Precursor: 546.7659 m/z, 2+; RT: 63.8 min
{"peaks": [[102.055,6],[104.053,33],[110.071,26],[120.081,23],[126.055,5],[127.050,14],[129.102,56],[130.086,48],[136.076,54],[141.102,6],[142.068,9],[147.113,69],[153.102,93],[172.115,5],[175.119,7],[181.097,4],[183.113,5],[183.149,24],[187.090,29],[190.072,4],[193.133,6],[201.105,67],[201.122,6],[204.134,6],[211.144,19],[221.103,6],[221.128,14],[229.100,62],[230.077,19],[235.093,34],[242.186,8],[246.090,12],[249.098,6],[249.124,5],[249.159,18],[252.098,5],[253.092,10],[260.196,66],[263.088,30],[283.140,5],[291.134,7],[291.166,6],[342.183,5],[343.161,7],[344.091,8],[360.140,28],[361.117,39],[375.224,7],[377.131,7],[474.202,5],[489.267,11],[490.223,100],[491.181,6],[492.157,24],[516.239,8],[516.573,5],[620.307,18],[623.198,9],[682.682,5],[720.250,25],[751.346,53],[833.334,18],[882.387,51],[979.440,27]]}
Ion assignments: 147.113 y1, 260.196 y2, 375.224 y3, 489.267 y4, 620.307 y5, 751.346 y6, 882.387 y7, 979.440 y8, 490.223 y8++, 211.144 b2, 342.183 b3, 833.334 b7, 129.102 y1-H2O, 130.086 y1-NH3, 242.186 y2-H2O, 193.133 b2-H2O, 183.149 a2, 343.161 int. NDI, 360.140 int. PMM, 361.117 int. MND, 377.131 int. MMN, 474.202 int. MNDI, 491.181 int. PMMM, 492.157 int. MMND, 720.250 int. PMMMND, 104.053 imm M
Hits: {"IPMMMNDIK": 0.99}
Modified residues: none | Chemical formula: C46H81N11O13S3 | Calculated mass: 1091.5177 Da | Mass error: -0.5 ppm | Intensity explained: 54% | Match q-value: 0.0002 | Order not fixed by the main ion series: none

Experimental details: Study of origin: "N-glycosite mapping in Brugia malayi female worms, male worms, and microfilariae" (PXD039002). Sample from Brugia malayi. Sample details: material: microfilariae; time: microfilariae; treatment: PNGase F deglycosylation in 18O water; extract: total tryptic peptides (no enrichment). Proteolytic enzyme: trypsin. Fragmentation by HCD; spectra measured on Q Exactive.